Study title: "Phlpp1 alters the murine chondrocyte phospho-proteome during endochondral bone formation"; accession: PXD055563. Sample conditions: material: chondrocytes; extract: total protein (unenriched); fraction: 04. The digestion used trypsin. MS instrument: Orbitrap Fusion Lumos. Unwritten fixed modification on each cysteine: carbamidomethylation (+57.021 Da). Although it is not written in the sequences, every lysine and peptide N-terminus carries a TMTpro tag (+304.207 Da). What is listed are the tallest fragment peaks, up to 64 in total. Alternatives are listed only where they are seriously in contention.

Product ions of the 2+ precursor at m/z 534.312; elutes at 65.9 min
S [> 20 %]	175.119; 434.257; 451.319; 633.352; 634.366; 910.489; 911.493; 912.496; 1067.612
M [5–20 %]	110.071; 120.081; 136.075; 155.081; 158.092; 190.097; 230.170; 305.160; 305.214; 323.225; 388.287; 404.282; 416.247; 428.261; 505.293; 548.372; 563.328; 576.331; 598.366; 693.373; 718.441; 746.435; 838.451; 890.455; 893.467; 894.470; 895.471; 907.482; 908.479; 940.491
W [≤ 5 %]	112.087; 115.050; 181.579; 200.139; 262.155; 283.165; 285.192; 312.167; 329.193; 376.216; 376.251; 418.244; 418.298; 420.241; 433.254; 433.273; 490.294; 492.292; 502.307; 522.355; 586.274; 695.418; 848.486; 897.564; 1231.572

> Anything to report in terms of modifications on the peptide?
No, none to report.

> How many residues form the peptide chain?
7 amino acid residues.

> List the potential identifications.
EAAGLFR [near certain]

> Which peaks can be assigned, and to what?
* 112.087 = Imm-R-NH3
* 120.081 = Imm-F
* 158.092 = y_1-NH3
* 175.119 = y_1
* 305.160 = y_2-NH3
* 305.214 = tag ion
* 418.244 = y_3-NH3
* 434.257 = b_1
* 492.292 = y_4
* 505.293 = b_2
* 563.328 = y_5
* 576.331 = b_3
* 633.352 = b_4
* 634.366 = y_6
* 718.441 = a_5
* 746.435 = b_5
* 1067.612 = precursor

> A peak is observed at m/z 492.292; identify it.
You are looking at y_4 at m/z 492.292, which corresponds to the last 4 residues (GLFR), charge 1+.

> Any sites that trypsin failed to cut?
Missed cleavages: none.